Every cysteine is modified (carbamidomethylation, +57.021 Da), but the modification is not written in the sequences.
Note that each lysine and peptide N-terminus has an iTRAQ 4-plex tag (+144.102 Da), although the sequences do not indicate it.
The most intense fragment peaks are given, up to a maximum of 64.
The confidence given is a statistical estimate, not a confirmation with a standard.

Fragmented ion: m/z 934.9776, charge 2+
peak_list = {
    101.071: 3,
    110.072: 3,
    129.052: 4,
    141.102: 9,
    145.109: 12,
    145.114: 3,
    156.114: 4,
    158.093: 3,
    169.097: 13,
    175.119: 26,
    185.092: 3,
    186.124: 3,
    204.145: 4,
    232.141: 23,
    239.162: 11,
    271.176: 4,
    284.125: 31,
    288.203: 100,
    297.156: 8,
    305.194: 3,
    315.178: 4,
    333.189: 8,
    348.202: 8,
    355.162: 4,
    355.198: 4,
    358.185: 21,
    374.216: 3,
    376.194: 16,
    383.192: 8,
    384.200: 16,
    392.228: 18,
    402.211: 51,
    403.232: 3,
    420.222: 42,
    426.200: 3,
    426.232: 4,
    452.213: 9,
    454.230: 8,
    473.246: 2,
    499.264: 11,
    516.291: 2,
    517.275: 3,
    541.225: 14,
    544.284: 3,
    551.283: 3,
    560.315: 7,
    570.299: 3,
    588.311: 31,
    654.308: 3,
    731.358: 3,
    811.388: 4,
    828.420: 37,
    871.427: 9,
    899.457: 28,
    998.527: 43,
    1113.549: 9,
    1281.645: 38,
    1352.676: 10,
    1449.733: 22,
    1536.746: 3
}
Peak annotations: y1 at 175.119, y2 at 288.203, y3 at 403.232, y7 at 828.420, y8 at 899.457, y9 at 998.527, y10 at 1113.549, y12 at 1281.645, y13 at 1352.676, y14 at 1449.733, b1 at 232.141, b2 at 333.189, b3 at 420.222, b4 at 517.275, b5 at 588.311, b8 at 871.427, y1-NH3 at 158.093, y2-NH3 at 271.176, y7-NH3 at 811.388, b2-H2O at 315.178, b3-H2O at 402.211, b4-H2O at 499.264, b5-H2O at 570.299, a1 at 204.145, a2 at 305.194, a3 at 392.228, a5 at 560.315, PA-CO internal at 141.102, PA internal at 169.097, SP internal at 185.092, PAD internal at 284.125, PAQ internal at 297.156, APAD internal at 355.162, PADV internal at 383.192, PAQE internal at 426.200, PAPAD internal at 452.213, PADVA internal at 454.230, PAQED internal at 541.225, PAPADV internal at 551.283, PAQEDL internal at 654.308, immonium Q at 101.071, cleaved tag at 145.109
Best match: STSPAPADVAPAQEDLR
Est. probability: 99%
Modifications: only the fixed ones; Theoretical neutral mass: 1867.9398 Da; Mass error: +0.5 ppm; Explained intensity: 86%; Taxon: Mus musculus; Observed mass: 1867.941 Da; Order not fixed by the main ion series: P6-A7, P11-E14

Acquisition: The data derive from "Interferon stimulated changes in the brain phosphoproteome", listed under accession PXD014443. Sample organism: Mus musculus. Urea/thiourea lysis, reduction/alkylation, trypsin digestion, 4-plex iTRAQ labelling, phosphopeptide enrichment into single, multi and non-phosphorylated pools, offline HILIC fractionation (10 fractions), DDA on Q Exactive Plus. Proteins were proteolysed with trypsin.